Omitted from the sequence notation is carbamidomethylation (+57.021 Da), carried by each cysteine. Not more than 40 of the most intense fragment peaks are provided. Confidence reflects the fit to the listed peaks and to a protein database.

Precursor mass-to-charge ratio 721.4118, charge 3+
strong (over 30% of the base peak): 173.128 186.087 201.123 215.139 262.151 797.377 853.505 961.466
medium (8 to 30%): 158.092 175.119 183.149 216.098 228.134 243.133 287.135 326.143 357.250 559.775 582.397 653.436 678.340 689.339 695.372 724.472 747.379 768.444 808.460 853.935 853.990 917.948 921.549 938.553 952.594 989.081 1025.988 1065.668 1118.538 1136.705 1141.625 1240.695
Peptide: NATGLGLGDAK(+27.99)ALVEAAPKPIK - 0.85; or other - 0.15
Elemental formula: C96H164N26O30
Calculated mass: 2161.2107 Da
Precursor mass error: +1.3 ppm
Explained intensity: 30%
Bond coverage: 10 of 21
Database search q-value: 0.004
Precursor neutral mass: 2161.214 Da
Fragment ions: y3 = 357.25, y5 = 582.40, y6 = 653.44, y7 = 724.47, y9 = 952.59, y10 = 1065.67, y11 = 1136.71, y15^2 = 768.44, y19^2 = 938.55, y20^2 = 989.08, b2 = 186.09, b3 = 287.14, b4-18 = 326.14, a2 = 158.09, internal GLG = 228.13

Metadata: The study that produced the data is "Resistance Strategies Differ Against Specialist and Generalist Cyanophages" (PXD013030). The sample: organism: Synechococcus; treatment: cyanophage infection. Cleaved with trypsin. Acquired on Q Exactive with HCD.